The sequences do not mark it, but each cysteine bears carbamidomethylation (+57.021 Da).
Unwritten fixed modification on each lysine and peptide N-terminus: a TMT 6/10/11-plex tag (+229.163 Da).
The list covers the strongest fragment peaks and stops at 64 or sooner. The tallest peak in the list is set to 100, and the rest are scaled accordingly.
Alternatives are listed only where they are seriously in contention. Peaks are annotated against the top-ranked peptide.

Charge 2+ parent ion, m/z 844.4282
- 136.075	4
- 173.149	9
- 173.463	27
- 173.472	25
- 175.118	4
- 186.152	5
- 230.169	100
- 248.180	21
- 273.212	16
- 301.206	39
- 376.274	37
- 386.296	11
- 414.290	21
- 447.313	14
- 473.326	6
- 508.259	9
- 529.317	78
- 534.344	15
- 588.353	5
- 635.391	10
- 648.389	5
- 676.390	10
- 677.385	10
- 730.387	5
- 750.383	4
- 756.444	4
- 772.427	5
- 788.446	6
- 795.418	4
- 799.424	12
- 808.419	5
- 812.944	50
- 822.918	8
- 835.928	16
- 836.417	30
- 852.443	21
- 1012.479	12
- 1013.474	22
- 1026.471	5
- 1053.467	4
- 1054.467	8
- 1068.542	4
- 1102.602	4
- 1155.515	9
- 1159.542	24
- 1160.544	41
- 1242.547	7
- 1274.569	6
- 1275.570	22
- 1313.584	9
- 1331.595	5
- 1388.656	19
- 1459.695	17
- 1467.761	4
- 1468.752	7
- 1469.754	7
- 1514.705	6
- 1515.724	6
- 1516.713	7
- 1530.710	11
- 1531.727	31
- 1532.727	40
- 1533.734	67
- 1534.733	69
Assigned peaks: {"376.274": "y1+ +K", "447.313": "y2+ +A", "534.344": "y3+ +S", "635.391": "y4+ +T", "795.418": "y5+ +C", "852.443": "y6+ +G", "1012.479": "y7+ +C", "1159.542": "y8+ +F", "1274.569": "y9+ +D", "301.206": "b1+ +A", "414.290": "b2+ +L", "529.317": "b3+ +D", "676.390": "b4+ +F", "836.417": "b5+ +C", "1053.467": "b7+ +GC", "273.212": "a1+", "386.296": "a2+", "648.389": "a4+", "808.419": "a5+", "230.169": "intact tag"}
Sequence: ALDFCGCTSAK (prob. 0.99)
Mods: only the fixed ones; Monoisotopic mass: 1686.8475 Da; Error: -3.4 ppm; Intensity explained: 41%; From protein: F-box domain-containing protein (CTHT_0006740, G0RYH8); Residues: 361-371; Organism: Chaetomium thermophilum; Precursor neutral mass: 1686.842 Da; Order not shown by the fragments: none

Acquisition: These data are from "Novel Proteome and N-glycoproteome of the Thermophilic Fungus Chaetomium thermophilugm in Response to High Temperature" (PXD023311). The sample is from Thermochaetoides thermophila. Mycelium ground in liquid nitrogen, phenol extraction, trypsin digestion, TMT-10plex labelling, high-pH reversed-phase fractionation; HILIC glycopeptide enrichment with PNGase F deglycosylation; nanoLC-MS/MS data-dependent acquisition on Orbitrap. Experimental condition: strain: CGMCC 3.17990; material: mycelium; medium: CCM medium; time: 3 days growth; temperature: 30, 50 and 55 °C mixed in one TMT set; fraction: 9. The protein sample was treated with trypsin for digestion. Note that the data were acquired on Q Exactive Plus with HCD fragmentation.